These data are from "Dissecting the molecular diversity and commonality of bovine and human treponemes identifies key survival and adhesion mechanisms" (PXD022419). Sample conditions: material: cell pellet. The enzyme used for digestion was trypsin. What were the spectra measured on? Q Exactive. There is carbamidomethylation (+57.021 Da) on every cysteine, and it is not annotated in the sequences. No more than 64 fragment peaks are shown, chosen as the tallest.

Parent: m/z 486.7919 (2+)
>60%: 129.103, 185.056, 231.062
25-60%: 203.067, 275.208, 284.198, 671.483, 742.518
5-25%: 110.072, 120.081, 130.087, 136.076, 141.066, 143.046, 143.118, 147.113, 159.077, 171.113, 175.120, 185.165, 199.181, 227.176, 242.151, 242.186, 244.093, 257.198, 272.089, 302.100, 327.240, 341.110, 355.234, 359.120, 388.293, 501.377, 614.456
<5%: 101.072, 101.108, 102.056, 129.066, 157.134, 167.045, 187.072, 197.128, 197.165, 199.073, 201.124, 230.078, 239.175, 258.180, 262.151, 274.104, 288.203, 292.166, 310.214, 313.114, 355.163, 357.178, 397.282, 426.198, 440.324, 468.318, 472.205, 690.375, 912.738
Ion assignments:
- 129.103: y1-H2O
- 231.062: b2
- 203.067: a2
- 275.208: y2
- 671.483: y6
- 284.198: int(GLL)
- 742.518: y7
- 147.113: y1
- 242.186: int(LK)
- 242.151: int(AGL)
- 159.077: int(DA-CO)
- 501.377: y4
- 388.293: y3
- 130.087: y1-NH3
- 359.120: b4
- 355.234: int(AGLL)
- 199.181: int(LL-CO)
- 257.198: y2-H2O
- 171.113: int(GL)
- 143.118: int(GL-CO)
- 302.100: b3
- 614.456: y5
- 244.093: int(DAG)
- 227.176: int(LL)
- 341.110: b4-H2O
- 129.066: int(AG)
- 472.205: b5
- 357.178: int(DAGL)
- 101.108: imm K
- 397.282: int(GLLL)
- 101.072: int(AG-CO)
- 274.104: a3
- 187.072: int(DA)
- 258.180: y2-NH3
First choice: DDAGLLLKK, 99%
Modifications: none
Monoisotopic mass: 971.5651 Da
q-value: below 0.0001
Protein: Small ribosomal subunit protein uS3 (rpsC, A0AA87NNQ9)
Precursor neutral mass: 971.569 Da
Order not fixed by the main ion series: none